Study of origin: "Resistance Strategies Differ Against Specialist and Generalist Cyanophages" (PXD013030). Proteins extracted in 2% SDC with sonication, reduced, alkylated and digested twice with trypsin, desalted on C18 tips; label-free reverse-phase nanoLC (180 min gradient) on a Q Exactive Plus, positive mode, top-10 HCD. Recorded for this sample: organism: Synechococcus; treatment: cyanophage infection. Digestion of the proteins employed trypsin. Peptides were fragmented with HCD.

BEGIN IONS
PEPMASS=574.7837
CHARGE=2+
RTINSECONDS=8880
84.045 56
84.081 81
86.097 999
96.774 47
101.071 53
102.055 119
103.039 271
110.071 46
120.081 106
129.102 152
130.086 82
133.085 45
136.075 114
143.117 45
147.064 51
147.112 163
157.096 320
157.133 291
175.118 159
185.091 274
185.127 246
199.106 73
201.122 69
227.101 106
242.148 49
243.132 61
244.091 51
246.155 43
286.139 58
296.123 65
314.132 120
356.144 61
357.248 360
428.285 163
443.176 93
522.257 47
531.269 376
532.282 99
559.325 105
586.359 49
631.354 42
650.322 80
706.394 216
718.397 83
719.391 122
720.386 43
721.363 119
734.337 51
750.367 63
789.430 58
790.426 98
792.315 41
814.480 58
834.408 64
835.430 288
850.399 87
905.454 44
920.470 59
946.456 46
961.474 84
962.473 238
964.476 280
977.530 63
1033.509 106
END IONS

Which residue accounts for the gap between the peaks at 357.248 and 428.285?
For a gap of 71.037, the match is alanine (A), with residue mass 71.037.

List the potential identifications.
SPEEFMAPLK
Chance of being right: 0.99
Not ruled out: none found

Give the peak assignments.
immonium E-H2O 84.045, immonium K-NH3 84.081, immonium L/I 86.097, immonium E 102.055, immonium F 120.081, y1-H2O 129.102, y1-NH3 130.086, y1 147.112, a2 157.096, b2 185.091, internal PE-CO 199.106, internal PE 227.101, a3 286.139, b3-H2O 296.123, b3 314.132, internal PEE 356.144, y3 357.248, y4 428.285, b4 443.176, y9-H2O++ 522.257, y9++ 531.269, y5 559.325, y6 706.394, b7 792.315, y7 835.430, y8 964.476